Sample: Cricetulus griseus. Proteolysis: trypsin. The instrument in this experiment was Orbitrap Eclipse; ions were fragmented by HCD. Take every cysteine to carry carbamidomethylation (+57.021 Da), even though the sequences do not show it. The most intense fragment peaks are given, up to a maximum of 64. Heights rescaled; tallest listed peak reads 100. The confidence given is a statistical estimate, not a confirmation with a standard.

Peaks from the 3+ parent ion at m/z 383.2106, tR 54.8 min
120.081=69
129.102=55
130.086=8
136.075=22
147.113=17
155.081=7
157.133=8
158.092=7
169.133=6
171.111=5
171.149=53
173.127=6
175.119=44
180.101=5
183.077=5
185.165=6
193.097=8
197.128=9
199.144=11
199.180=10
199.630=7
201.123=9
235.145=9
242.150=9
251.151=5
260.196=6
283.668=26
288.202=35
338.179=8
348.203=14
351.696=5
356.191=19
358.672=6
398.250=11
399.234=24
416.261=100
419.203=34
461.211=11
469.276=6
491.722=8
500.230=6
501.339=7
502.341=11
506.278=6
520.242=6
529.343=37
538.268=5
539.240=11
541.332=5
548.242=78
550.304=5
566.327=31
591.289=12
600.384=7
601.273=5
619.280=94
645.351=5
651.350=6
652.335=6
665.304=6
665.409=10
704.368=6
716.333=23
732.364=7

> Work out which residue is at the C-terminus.
R = arginine.

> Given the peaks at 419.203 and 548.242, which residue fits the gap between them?
The interval measures 129.039 and matches glutamate (E), residue mass 129.043.

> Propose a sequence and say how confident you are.
RFDEAIQLR
Confidence: very high, 99%

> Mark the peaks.
120.081: immonium F, 158.092: y1-NH3, 175.119: y1, 242.150: internal IQ, 288.202: y2, 398.250: y3-H2O, 399.234: y3-NH3, 416.261: y3, 419.203: b3, 529.343: y4, 548.242: b4, 591.289: a5, 600.384: y5, 601.273: b5-H2O, 619.280: b5, 704.368: a6, 732.364: b6

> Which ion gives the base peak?
The ion at m/z 416.261 is y3, corresponding to the last 3 residues (QLR), charge 1+.